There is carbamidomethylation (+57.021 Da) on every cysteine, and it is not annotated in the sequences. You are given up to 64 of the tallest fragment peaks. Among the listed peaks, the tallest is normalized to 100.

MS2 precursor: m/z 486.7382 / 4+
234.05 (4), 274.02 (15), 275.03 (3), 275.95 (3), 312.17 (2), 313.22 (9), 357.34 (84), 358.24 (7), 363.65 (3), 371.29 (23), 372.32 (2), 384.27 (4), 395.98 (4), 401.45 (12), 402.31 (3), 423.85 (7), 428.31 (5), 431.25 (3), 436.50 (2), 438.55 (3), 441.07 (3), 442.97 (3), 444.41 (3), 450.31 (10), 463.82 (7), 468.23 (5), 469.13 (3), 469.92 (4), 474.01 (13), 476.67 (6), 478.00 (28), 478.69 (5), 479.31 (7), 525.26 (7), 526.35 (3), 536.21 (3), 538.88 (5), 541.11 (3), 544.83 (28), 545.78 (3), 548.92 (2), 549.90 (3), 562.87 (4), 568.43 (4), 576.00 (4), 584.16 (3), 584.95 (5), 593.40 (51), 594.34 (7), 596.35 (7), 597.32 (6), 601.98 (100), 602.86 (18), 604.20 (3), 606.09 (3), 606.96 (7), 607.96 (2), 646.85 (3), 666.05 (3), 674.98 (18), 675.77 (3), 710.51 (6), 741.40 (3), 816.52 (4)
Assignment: KLAPDAYNNQ[-17.0265]IEYEHR, weak, 40% / KLAPDAYN[-17.0265]NQIEYEHR, very weak, 20% / KLAPDAYNN[-17.0265]QIEYEHR, very weak, 10%
Marked peaks under the best match:
593.40 → y9²⁺
544.83 → y13³⁺
674.98 → y10²⁺
474.01 → y11³⁺
450.31 → y10³⁺
313.22 → b3
525.26 → b5
596.35 → b6
526.35 → b5 M+1
604.20 → y4
312.17 → y2

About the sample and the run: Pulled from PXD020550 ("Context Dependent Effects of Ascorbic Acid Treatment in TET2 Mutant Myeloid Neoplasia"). The sample was prepared from Homo sapiens. Digestion of the proteins employed trypsin. Instrument used: LTQ Orbitrap Elite. Fragmentation used: CID. Low-resolution MS/MS; allow 0.5 m/z on fragment masses.